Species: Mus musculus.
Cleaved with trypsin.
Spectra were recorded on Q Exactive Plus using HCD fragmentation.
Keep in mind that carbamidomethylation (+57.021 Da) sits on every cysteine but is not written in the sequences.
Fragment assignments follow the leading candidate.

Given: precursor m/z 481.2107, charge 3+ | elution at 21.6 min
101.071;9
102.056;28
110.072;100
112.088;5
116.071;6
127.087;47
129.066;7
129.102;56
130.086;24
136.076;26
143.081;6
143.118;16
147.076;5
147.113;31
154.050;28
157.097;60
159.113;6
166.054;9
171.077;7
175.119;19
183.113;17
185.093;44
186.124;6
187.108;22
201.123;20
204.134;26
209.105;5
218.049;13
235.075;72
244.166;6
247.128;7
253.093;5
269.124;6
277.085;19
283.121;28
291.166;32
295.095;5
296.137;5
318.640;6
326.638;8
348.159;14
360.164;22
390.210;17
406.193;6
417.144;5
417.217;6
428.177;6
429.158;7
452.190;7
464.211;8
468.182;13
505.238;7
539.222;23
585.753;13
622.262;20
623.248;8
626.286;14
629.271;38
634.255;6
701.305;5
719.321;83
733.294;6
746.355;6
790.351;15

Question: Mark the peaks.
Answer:
mz,ion
102.056,imm E
110.072,imm H
129.102,y(1)-H2O
130.086,y(1)-NH3
147.113,y(1)
157.097,a(2)
185.093,b(2)
186.124,y(2)-H2O
187.108,y(2)-NH3
204.134,y(2)
209.105,HA internal
291.166,y(3)
326.638,b(7)++
360.164,y(7)++
406.193,y(4)
428.177,PSGGE internal
464.211,y(9)++
585.753,y(12)++
622.262,y(6)
629.271,y(13)++
634.255,b(7)-H2O
701.305,y(7)-H2O
719.321,y(7)
790.351,y(8)

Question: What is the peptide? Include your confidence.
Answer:
- SPSGGEHAPSEDSGK (0.99)

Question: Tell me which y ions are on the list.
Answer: y1, y2, y3, y4, y6, y7, y8, y9, y12 and y13.

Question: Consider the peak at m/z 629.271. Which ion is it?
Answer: The ion y(13)++ accounts for m/z 629.271: the last 13 residues (SGGEHAPSEDSGK), charge 2+.